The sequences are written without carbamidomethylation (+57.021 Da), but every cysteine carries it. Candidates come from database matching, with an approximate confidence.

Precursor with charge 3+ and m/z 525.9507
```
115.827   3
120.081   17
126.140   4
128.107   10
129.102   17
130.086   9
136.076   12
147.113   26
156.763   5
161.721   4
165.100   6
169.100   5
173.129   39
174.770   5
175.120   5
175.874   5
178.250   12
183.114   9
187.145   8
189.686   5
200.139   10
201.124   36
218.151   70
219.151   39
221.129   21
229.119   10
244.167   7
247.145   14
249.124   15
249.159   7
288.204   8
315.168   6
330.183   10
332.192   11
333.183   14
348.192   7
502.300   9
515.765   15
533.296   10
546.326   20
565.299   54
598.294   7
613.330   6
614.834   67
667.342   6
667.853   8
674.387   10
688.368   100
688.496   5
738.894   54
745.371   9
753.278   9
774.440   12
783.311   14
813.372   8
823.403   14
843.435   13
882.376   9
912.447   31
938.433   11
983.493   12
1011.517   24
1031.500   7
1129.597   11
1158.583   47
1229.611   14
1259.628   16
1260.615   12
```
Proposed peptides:
#1 VTFVVERPDSIDAK, probability 0.99
PTMs: none
Theoretical neutral mass: 1574.8304 Da
Error: -0.1 ppm
Share of listed intensity explained: 63%
Backbone bonds with an ion: 10 of 13
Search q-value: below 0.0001
Order taken from the database: E6-R7, P8-D9, S10-I11
Interpreted peaks:
- imm F, 120.081
- y1-18, 129.102
- y1-17, 130.086
- y1, 147.113
- a2, 173.129
- b2-18, 183.114
- y2-18, 200.139
- b2, 201.124
- y2, 218.151
- int. FV-28, 219.151
- int. TF-28, 221.129
- int. VE, 229.119
- int. FV, 247.145
- int. TF, 249.124
- y3-18, 315.168
- b3-18, 330.183
- y3, 333.183
- b3, 348.192
- y9^2, 515.765
- y5, 533.296
- b5, 546.326
- y10^2, 565.299
- b11-18^2, 613.330
- y11^2, 614.834
- y12^2, 688.368
- y13^2, 738.894
- y7, 745.371
- y10, 1129.597

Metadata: Organism: Caenorhabditis elegans. Conditions of this sample: material: whole body; genotype: wild type; treatment: Escherichia coli OP50 (control); time: 12 h post L4 (young adult); medium: peptone-free medium plates. The proteins were cleaved with trypsin. Acquired on Orbitrap Fusion Lumos with HCD.